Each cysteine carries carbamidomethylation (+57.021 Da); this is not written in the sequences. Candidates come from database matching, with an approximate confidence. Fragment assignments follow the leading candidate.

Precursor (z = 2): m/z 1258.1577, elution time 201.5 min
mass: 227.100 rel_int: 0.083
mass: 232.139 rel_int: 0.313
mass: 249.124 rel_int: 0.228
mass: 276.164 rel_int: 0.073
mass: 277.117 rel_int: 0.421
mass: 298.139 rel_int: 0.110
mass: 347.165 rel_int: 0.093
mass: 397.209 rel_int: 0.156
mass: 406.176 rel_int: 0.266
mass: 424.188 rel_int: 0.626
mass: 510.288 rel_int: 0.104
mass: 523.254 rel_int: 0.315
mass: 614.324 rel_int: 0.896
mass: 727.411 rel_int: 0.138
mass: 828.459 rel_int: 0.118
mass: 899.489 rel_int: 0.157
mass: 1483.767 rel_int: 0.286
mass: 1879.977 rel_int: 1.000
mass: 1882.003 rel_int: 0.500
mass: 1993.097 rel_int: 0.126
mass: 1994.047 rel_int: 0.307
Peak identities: y_2 +GR 232.139, y_3 +D 347.165, y_6 +PGL 614.324, y_7 +L 727.411, y_8 +T 828.459, y_9 +A 899.489, y_14 1483.767, y_18 1879.977, b_2 +EF 277.117, b_3 +F 424.188, b_4 +V 523.254, b_3-H2O 406.176, a_2 249.124, int(PE) 227.100, int(PEA) 298.139, int(PEAV) 397.209, int(PEAVI) 510.288
Possible identities: {"EFFVLPEAVIEENVATLPGLDGR": "confident"}
PTMs: none
Elemental formula: C115H179N27O36
Calculated mass: 2514.3006 Da
Precursor mass error: +0.1 ppm
Intensity explained: 84%
Backbone bonds with an ion: 11 of 22
Organism: Pseudomonas aeruginosa
Residues the ladder does not order: E1-F2, P6-V9, I10-V14, P18-L20, G22-R23

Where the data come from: The biological source of the sample is Pseudomonas aeruginosa PAO1. Sample conditions: material: cells; medium: M9 minimal medium; time: 16 h (mid-log phase). Digestion of the proteins employed trypsin. Recorded on Q Exactive.